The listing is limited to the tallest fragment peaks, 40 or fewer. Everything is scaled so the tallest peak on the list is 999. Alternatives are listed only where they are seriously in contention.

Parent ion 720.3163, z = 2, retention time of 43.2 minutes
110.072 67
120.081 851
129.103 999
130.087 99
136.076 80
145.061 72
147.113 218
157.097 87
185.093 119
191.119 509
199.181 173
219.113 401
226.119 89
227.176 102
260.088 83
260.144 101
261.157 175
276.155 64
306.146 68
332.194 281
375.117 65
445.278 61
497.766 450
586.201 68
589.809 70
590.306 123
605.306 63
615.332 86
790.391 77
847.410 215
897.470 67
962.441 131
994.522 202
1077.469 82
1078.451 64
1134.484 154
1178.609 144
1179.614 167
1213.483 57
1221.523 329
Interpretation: FASGDDGANC[Carbamidomethyl]IANK
Chance of being right: 99%
Formula: C58H90N18O23S
Intensity explained: 67%
Backbone bonds with an ion: 11 of 13
Protein match: Tripeptidyl-peptidase 1 (NEMVEDRAFT_v1g242624, A7S3J9)
Protein positions: 377-390
Neutral mass: 1438.618 Da
Peptide ends: one end was not made by the enzyme
Residues the ladder does not order: F1-A2, A8-N9
Annotated peaks: imm. F 120.08, y1-H2O 129.10, y1-NH3 130.09, internal-SG 145.06, y1 147.11, a2 191.12, b2 219.11, internal-SGD 260.09, y2 261.16, b3 306.15, y3 332.19, internal-SGDD 375.12, y4 445.28, y5 605.31, y7 790.39, y8 847.41, y9 962.44, y10 1077.47, y11 1134.48, y12 1221.52

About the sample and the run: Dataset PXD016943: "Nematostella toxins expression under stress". Sample origin: Nematostella vectensis. Sample conditions: material: whole polyps (3 females pooled); strain: North Carolina population; treatment: control (20 °C, normal conditions). Protein cleavage by trypsin. The mass spectrometer used was Q Exactive, with HCD as the fragmentation method.